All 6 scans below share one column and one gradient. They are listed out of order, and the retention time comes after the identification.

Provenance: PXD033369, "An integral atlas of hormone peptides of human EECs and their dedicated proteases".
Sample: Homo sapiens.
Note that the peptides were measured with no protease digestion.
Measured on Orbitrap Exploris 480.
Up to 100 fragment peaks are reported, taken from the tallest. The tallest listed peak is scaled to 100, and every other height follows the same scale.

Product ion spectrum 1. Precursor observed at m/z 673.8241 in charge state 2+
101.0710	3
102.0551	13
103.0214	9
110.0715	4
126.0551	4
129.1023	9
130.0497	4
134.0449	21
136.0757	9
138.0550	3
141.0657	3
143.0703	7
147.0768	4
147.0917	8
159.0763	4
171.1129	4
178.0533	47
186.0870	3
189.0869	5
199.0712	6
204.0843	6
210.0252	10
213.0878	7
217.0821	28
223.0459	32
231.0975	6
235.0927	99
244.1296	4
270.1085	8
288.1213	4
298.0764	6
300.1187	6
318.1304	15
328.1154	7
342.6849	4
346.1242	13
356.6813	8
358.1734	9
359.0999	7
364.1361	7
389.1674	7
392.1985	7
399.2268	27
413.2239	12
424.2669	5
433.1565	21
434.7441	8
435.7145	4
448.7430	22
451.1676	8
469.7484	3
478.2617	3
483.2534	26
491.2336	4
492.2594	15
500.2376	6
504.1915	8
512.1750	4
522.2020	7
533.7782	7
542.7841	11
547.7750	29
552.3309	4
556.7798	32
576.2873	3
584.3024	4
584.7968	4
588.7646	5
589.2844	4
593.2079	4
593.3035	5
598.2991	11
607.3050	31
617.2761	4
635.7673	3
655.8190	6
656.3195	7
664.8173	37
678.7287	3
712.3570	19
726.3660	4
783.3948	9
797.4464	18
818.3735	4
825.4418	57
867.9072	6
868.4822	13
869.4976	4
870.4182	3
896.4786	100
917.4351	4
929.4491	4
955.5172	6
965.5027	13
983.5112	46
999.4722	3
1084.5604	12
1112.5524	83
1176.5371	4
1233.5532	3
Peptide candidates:
  LGPRQC[Carbamidomethyl]IASETD (prob. 0.99)
Annotated peaks:
ion	m/z
b8+	896.48
y2+	235.09
b10+	1112.55
b7+	825.44
b9+	983.51
precursor-H2O++	664.82
b10++	556.78
b11++	607.31
b10-H2O++	547.78
y2-H2O+	217.08
b9-H2O++	483.25
b8++	448.74
y1+	134.04
y4-H2O+	433.16
b6+	712.36
a7+	797.45
b9++	492.26
internal SET	318.13
E immonium	102.06
b9-H2O+	965.50
y3-H2O+	346.12
a8+	868.48
a10+	1084.56
b7++	413.22
b11-H2O++	598.30
y5-H2O+	504.19
y4+	451.17
internal ASE-H2O	270.11
b6++	356.68
y3+	364.14
y5+	522.20
internal ASET	389.17
internal ET-H2O	213.09
internal ET	231.10
internal SET-H2O	300.12
a9+	955.52
b4+	424.27
y10++	588.76
b5+	552.33
y11++	617.28
internal ASE	288.12
b2+	171.11
internal AS	159.08
y10+	1176.54
y11+	1233.55
internal AS-H2O	141.07
Q immonium	101.07
Elution time: 24.2 minutes

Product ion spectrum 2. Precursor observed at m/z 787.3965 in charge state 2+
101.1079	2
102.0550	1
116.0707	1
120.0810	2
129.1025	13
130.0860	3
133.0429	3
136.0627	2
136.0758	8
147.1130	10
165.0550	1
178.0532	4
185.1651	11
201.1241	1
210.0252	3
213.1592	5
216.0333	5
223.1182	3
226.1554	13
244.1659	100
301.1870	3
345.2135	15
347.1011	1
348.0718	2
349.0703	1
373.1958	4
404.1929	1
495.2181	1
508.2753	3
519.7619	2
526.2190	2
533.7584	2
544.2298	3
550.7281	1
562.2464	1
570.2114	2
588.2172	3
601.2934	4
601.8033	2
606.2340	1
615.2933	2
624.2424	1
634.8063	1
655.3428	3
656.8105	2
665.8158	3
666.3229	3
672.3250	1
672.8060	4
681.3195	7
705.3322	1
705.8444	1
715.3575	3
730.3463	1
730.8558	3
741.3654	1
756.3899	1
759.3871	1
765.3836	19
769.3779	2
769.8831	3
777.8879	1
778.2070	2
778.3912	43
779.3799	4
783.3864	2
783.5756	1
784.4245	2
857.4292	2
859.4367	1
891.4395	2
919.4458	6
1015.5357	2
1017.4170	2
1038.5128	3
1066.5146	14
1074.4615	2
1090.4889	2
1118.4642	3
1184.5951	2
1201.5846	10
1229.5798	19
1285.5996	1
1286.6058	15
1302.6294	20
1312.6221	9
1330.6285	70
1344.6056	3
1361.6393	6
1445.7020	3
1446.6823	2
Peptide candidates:
  LVC[Carbamidomethyl]GERGFFYTPK (prob. 0.99)
Annotated peaks:
ion	m/z
y2+	244.17
b11+	1330.63
precursor-H2O++	778.39
a11+	1302.63
b10+	1229.58
y3+	345.21
b9+	1066.51
y1-H2O+	129.10
y2-H2O+	226.16
a2+	185.17
a10+	1201.58
y1+	147.11
b11-H2O+	1312.62
Y immonium	136.08
y11++	681.32
y11+	1361.64
b8+	919.45
b2+	213.16
b3+	373.20
y11-NH3++	672.81
C(cam) immonium	133.04
b11++ M+1	666.32
b11++	665.82
y11-NH3+	1344.61
y4+	508.28
b6+	715.36
y12++	730.86
a9+	1038.51
y5+	655.34
y1-NH3+	130.09
y8+	1015.54
b11-H2O++	656.81
F immonium	120.08
K immonium	101.11
b10++	615.29
b9++	533.76
internal C[Carbamidomethyl]GE	347.10
y7+	859.44
b12-H2O++	705.33
E immonium	102.06
Elution time: 52.6 minutes

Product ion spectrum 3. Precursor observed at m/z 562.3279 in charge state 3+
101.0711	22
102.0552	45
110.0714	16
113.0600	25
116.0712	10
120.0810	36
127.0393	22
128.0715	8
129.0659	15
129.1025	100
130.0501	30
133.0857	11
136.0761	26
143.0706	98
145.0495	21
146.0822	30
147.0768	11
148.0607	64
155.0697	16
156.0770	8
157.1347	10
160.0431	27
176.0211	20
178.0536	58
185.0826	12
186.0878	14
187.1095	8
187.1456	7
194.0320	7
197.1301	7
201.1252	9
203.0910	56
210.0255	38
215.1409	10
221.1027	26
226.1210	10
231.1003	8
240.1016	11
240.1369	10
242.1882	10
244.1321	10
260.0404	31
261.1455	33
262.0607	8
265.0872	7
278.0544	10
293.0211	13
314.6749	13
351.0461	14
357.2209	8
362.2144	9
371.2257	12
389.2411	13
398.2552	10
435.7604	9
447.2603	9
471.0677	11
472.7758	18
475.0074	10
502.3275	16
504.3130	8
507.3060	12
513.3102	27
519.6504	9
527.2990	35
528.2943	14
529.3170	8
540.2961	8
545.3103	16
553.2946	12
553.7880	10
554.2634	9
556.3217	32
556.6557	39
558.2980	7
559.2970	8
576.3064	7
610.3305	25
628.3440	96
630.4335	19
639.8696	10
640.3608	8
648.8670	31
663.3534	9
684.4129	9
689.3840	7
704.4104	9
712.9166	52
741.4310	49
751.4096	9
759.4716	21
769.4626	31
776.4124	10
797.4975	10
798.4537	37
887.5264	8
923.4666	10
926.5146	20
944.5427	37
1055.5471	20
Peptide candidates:
  RQLETLGQEKLKLE (prob. 0.99)
Annotated peaks:
ion	m/z
b5+	628.34
y1+	148.06
b12++	712.92
b6+	741.43
E immonium	102.06
precursor-NH3+++	556.66
b7+	798.45
y8+	944.54
b4+	527.30
y2+	261.15
precursor-H2O+++	556.32
b13++	769.46
b11++	648.87
y1-H2O+	130.05
b5-H2O+	610.33
Q immonium	101.07
y6+	759.47
b8+	926.51
b9+	1055.55
y8++	472.78
y4+	502.33
y3+	389.24
b5++	314.67
y3-H2O+	371.23
b11-H2O++	639.87
b3+	398.26
b12-NH3++	704.41
b6-H2O++	362.21
y7+	887.53
y9++	529.32
b11-NH3++	640.36
Elution time: 40.7 minutes

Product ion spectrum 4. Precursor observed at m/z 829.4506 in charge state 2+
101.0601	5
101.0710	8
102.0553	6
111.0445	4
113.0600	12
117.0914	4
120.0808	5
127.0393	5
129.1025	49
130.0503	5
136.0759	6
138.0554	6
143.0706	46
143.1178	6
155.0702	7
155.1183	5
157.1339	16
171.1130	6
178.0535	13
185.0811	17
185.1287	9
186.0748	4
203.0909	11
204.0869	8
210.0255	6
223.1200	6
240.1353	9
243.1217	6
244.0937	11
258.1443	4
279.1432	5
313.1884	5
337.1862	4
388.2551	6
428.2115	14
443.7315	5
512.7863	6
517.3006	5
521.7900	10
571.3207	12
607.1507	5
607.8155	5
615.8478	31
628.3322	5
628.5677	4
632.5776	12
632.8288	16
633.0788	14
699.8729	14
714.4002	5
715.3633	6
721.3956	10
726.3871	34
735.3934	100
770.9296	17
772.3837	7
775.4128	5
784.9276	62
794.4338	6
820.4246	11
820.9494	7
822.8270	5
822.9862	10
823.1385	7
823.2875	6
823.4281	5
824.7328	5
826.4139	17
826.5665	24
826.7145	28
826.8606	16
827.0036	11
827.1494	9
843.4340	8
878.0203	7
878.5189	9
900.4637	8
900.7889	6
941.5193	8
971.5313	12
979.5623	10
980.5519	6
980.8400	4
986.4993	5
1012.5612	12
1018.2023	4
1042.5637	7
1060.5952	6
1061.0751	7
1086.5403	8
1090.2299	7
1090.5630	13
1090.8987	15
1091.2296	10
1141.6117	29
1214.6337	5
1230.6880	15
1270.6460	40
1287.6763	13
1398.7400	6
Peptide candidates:
  AIQDPRLFAEEKAVA (prob. 0.99)
Annotated peaks:
ion	m/z
b13++	735.39
b14++	784.93
b11+	1270.65
b13-H2O++	726.39
y11++	615.85
b10+	1141.61
a2+	157.13
y11+	1230.69
b4+	428.21
b12++	699.87
b9+	1012.56
b2+	185.13
Q immonium	101.07
b8+	941.52
y2-H2O+	171.11
y4+	388.26
E immonium	102.06
b12+	1398.74
internal PRLFAE	714.40
b3+	313.19
F immonium	120.08
y5+	517.30
y6-H2O+	628.33
Elution time: 53.1 minutes

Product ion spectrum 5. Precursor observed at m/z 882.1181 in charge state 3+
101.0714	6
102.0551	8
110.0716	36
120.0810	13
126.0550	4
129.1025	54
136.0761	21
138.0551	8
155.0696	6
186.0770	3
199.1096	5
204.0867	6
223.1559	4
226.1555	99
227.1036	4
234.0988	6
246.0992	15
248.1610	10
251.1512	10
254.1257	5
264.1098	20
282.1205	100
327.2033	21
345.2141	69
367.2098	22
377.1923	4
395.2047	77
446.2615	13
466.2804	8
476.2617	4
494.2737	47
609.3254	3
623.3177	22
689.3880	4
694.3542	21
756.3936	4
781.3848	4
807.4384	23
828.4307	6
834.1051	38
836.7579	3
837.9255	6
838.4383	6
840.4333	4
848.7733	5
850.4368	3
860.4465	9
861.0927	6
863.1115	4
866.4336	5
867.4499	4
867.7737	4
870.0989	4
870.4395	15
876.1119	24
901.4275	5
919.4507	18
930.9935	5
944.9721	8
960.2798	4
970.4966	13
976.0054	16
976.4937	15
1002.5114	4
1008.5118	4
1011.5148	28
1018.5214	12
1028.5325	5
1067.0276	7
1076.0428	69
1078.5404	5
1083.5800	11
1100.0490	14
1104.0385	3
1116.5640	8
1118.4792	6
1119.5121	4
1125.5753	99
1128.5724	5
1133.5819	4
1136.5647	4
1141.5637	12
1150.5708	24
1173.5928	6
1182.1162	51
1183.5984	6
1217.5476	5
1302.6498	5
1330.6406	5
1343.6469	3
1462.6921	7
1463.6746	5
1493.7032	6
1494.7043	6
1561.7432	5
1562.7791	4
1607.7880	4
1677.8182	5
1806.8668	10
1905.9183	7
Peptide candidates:
  GSHLVEALYLVC[Carbamidomethyl]GERGFFYTPKT (prob. 0.99)
Annotated peaks:
ion	m/z
b3+	282.12
y19++	1125.58
internal PK	226.16
b4+	395.20
y18++	1076.04
y3+	345.21
y20++	1182.12
b5+	494.27
H immonium	110.07
y17++	1011.51
precursor-H2O+++	876.11
b20++	1150.57
b8+	807.44
b6+	623.32
a4+	367.21
Y immonium	136.08
b7+	694.35
y3-H2O+	327.20
b3-H2O+	264.11
y15++	919.45
y16++	976.01
b19++	1100.05
b9+	970.50
F immonium	120.08
y4+	446.26
b20-H2O++	1141.56
b18++	1018.52
b10+	1083.58
internal HL	251.15
y2+	248.16
b17++	944.97
y1-H2O+	102.06
a5+	466.28
y9+	1116.56
y12+	1462.69
y18-H2O++	1067.03
y14++	837.93
y20-NH3++	1173.59
a3+	254.13
internal TP	199.11
y13+	1561.74
y11+	1302.65
internal HL-CO	223.16
b4-H2O+	377.19
y13++	781.38
y17-H2O++	1002.51
y22+++	863.11
b5-H2O+	476.26
y6+	756.39
y5+	609.33
Elution time: 86.8 minutes

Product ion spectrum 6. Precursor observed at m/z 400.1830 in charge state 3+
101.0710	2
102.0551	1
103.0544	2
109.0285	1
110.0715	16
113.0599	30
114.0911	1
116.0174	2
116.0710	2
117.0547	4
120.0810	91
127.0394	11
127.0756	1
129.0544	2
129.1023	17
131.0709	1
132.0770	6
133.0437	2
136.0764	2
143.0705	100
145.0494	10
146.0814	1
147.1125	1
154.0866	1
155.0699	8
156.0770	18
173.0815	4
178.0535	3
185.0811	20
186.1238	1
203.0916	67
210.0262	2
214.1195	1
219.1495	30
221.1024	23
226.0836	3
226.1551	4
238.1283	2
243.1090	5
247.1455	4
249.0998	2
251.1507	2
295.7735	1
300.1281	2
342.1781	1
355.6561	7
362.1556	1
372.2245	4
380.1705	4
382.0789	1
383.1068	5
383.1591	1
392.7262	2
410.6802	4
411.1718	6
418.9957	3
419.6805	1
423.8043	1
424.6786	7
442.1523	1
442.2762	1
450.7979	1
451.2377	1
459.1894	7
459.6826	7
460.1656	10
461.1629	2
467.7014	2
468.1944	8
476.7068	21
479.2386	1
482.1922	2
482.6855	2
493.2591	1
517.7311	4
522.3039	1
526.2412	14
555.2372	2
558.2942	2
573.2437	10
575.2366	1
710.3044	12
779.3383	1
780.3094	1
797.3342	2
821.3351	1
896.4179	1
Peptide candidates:
  FVNQHLC[Carbamidomethyl]GSH (prob. 0.90)
Annotated peaks:
ion	m/z
F immonium	120.08
a2+	219.15
y8++	476.71
y1+	156.08
H immonium	110.07
y9++	526.24
y6+	710.30
y4+	460.17
y5+	573.24
y8-NH3++	468.19
y6++	355.66
y7-NH3++	411.17
y2+	243.11
y7-H2O++	410.68
internal NQH	380.17
b2+	247.15
y9-NH3++	517.73
C(cam) immonium	133.04
y3+	300.13
y8-H2O++	467.70
y5-H2O+	555.24
Q immonium	101.07
y4-H2O+	442.15
y7++	419.68
y7-NH3+	821.34
internal VNQ	342.18
internal VNQH	479.24
Elution time: 20.4 minutes